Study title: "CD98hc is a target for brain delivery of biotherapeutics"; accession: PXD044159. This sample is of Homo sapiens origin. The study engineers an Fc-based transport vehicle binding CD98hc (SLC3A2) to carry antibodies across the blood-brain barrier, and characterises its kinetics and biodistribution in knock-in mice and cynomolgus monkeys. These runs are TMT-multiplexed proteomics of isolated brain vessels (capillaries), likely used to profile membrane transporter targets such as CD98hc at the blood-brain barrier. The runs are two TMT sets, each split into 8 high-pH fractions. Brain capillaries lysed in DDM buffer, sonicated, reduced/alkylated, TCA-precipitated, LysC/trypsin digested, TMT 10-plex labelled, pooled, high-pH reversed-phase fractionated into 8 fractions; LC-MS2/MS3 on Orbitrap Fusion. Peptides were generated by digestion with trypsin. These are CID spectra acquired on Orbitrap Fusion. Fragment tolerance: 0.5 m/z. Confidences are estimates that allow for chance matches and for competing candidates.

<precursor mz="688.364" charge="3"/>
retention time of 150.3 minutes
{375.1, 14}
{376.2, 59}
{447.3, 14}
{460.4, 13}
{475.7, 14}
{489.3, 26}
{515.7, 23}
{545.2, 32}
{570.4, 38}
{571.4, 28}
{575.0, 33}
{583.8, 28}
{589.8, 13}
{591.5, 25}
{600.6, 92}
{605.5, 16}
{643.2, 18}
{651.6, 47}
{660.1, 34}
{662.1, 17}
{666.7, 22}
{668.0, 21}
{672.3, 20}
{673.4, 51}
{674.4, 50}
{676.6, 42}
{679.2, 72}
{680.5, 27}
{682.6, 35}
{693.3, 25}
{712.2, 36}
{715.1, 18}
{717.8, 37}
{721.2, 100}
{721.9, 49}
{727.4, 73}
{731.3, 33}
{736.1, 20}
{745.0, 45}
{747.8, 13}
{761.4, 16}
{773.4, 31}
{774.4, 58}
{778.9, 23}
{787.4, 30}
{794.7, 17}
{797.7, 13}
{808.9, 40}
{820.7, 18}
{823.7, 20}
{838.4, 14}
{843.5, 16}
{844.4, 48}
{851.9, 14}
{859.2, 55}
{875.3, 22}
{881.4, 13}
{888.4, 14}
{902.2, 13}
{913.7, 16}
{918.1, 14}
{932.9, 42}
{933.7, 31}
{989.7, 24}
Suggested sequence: SC(+57.02)EVVSVC(+57.02)LPLNLDTK(+229.16)
How sure: 0.65
Assignments: 376.2 y1, 651.6 y9 2+, 745.0 y11 2+, 794.7 y12 2+, 662.1 b6, 761.4 b7, 727.4 b13-H2O 2+, 844.4 b15 2+ or y13 2+, 682.6 p-H2O 3+